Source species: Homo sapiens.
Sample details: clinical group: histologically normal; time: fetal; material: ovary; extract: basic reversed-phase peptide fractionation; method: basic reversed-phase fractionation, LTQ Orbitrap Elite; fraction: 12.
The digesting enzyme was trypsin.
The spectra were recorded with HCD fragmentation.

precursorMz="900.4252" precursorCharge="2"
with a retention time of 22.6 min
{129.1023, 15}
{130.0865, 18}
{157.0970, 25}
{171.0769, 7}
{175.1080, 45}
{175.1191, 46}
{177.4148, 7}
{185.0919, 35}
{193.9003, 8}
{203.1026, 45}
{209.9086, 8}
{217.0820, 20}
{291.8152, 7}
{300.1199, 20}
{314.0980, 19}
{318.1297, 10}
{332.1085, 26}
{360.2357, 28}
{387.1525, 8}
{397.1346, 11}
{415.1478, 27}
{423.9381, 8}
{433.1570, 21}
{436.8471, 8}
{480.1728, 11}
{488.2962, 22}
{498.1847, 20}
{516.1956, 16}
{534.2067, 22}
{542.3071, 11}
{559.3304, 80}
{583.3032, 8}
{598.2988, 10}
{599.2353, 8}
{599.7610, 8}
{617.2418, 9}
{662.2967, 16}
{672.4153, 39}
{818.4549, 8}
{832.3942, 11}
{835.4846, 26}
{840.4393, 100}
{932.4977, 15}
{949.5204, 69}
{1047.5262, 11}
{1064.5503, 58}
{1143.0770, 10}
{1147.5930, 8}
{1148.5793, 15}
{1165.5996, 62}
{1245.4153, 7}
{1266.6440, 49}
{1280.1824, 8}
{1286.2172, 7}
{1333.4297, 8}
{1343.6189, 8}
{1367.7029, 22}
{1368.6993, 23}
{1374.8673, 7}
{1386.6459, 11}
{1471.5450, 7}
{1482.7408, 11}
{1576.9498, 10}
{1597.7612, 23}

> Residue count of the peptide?
16 residues.

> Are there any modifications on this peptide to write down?
The answer is no.

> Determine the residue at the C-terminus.
R = arginine.

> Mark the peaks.
175.1191 (y1), 360.2357 (y3), 488.2962 (y4), 559.3304 (y5), 672.4153 (y6), 835.4846 (y7), 949.5204 (y8), 1064.5503 (y9), 1165.5996 (y10), 583.3032 (y10^2), 1266.6440 (y11), 1367.7029 (y12), 1597.7612 (y14), 203.1026 (b2), 318.1297 (b3), 433.1570 (b4), 534.2067 (b5), 542.3071 (y5-17), 818.4549 (y7-17), 932.4977 (y8-17), 1047.5262 (y9-17), 1147.5930 (y10-18), 1148.5793 (y10-17), 185.0919 (b2-18), 300.1199 (b3-18), 415.1478 (b4-18), 516.1956 (b5-18), 617.2418 (b6-18), 175.1080 (a2), 217.0820 (internal-TD), 314.0980 (internal-TDD-18), 332.1085 (internal-TDD), 1368.6993 (y12 isotope)

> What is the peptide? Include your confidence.
TTDDTTTDNYIAQGKR [99%]

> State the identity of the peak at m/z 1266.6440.
m/z 1266.6440 corresponds to y11, i.e. the last 11 residues (TTDNYIAQGKR), charge 1+.

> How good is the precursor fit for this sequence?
+1.4 ppm, based on a calculated m/z of 900.4239.